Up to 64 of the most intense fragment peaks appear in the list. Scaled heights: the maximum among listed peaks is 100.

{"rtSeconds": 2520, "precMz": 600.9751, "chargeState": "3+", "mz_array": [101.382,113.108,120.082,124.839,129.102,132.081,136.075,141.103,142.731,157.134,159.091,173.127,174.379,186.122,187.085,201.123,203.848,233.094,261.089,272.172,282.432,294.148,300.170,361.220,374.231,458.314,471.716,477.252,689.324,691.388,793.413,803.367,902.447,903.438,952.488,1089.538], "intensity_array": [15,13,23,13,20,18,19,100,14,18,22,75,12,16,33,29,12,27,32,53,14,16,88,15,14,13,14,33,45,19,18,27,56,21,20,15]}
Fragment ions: y3 +SVR (361.220), y8 (952.488), y9 +H (1089.538), b2 +SI (201.123), a2 (173.127), immonium Y (136.075)
Best hit: SIAITPEHYELADSVR, probable, 90%
PTMs: none; Precursor mass error: -1.1 ppm; Bonds covered: 4 of 15; Neutral mass: 1799.903 Da; Stretches of unproven order: S1-I2, A3-E7, Y9-D13, S14-R16

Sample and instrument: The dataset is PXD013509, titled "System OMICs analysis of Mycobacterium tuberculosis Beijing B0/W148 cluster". The sample comes from Mycobacterium tuberculosis. Experimental condition: material: cells; medium: Middlebrook 7H9 with OADC; extract: whole-cell lysate, in-gel trypsin digest. Protease: trypsin. Mass spectrometer used: Q Exactive.